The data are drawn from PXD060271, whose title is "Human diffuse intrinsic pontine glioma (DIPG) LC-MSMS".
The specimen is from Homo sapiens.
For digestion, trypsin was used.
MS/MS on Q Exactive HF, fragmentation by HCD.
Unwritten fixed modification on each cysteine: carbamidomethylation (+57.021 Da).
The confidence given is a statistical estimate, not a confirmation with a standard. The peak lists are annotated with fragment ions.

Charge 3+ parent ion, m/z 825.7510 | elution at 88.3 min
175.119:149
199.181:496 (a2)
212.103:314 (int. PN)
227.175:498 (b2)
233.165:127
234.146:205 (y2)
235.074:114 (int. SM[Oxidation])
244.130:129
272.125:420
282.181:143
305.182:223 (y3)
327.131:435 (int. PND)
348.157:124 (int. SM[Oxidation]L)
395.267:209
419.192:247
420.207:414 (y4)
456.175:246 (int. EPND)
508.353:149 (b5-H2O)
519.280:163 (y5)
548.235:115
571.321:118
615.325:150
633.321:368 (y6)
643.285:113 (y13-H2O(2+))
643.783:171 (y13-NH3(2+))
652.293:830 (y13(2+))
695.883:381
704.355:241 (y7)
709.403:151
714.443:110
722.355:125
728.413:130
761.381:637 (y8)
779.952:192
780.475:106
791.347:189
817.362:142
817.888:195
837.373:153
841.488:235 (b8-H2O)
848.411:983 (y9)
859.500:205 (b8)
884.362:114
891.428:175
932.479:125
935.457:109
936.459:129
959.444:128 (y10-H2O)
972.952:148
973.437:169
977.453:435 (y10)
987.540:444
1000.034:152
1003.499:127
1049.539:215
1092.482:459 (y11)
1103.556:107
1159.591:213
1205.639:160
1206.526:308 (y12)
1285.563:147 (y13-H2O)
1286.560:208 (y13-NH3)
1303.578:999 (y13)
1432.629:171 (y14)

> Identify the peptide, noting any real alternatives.
ILLSVVSM[Oxidation]LAEPNDESGANVDASK
Est. probability: 99%

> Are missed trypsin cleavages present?
No site was missed.

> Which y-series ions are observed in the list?
y2, y3, y4, y5, y6, y7, y8, y9, y10, y11, y12, y13 and y14.